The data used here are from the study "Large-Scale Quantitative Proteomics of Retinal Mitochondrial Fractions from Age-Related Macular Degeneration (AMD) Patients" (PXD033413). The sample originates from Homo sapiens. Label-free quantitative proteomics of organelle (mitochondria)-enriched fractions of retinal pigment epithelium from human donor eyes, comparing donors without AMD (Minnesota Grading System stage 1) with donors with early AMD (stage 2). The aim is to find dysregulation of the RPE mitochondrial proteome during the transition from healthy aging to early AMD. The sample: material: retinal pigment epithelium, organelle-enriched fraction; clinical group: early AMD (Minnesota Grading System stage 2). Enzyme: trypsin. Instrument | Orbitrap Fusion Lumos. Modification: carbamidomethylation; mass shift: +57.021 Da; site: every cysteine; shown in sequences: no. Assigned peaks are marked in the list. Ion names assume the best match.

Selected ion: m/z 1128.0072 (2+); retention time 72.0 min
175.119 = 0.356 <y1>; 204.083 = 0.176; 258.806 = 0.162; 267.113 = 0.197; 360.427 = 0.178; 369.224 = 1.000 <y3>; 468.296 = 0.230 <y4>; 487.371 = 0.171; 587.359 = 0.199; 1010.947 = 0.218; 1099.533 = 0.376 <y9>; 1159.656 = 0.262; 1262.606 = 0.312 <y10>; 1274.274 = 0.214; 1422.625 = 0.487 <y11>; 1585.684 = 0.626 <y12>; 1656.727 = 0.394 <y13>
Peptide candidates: {"GLGQGWAYCYQCQSQVPPR": "very likely, 90%"}
Precursor error: -2.2 ppm
Bond coverage: 8 of 18
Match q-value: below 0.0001
Protein match: Probable palmitoyltransferase ZDHHC24 (ZDHHC24, Q6UX98)
Residues: 88-106
Neutral mass: 2254.000 Da
Order not shown by the fragments: G1-W6, Q11-Q15